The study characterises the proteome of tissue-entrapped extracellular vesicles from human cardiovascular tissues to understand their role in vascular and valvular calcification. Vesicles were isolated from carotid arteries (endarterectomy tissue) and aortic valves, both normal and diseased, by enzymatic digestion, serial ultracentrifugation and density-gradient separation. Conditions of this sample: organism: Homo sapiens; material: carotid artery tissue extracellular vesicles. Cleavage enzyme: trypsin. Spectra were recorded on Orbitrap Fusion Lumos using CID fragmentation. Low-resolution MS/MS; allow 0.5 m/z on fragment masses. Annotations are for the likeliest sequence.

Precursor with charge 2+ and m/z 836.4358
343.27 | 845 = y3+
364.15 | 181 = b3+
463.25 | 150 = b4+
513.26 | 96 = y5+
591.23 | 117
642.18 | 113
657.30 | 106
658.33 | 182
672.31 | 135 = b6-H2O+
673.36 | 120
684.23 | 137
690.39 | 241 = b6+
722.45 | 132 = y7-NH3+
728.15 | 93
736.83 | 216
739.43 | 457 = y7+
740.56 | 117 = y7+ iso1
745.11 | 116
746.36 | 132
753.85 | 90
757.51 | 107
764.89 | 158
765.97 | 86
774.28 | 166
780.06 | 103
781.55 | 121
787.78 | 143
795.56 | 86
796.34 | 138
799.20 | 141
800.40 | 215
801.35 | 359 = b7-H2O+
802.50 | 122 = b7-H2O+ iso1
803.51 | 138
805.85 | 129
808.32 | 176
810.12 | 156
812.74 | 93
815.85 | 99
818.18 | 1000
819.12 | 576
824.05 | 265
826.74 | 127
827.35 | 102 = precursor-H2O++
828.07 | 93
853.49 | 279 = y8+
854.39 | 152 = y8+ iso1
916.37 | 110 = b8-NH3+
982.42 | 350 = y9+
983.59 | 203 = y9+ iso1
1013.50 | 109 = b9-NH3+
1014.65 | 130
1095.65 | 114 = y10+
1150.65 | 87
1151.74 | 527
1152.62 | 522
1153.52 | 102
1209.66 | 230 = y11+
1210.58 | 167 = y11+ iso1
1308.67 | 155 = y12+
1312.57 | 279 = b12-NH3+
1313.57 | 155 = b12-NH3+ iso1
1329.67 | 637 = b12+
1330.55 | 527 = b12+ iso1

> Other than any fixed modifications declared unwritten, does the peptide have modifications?
Yes, the peptide bears dioxidation on M3.

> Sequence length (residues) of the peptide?
Residues: 15.

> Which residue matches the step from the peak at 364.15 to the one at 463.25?
The residue matching the gap of 99.10 is valine (V), residue mass 99.07.

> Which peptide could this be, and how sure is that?
TVM[Dioxidation]VNIENPEGIPVK
Certainty: 90%

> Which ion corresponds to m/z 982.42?
The signal at m/z 982.42 is annotated y9+: the last 9 residues (ENPEGIPVK), charge 1+.

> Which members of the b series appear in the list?
b3, b4, b6 and b12.

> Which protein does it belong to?
Complement C3 (C3, P01024, Homo sapiens), residues 162 to 176.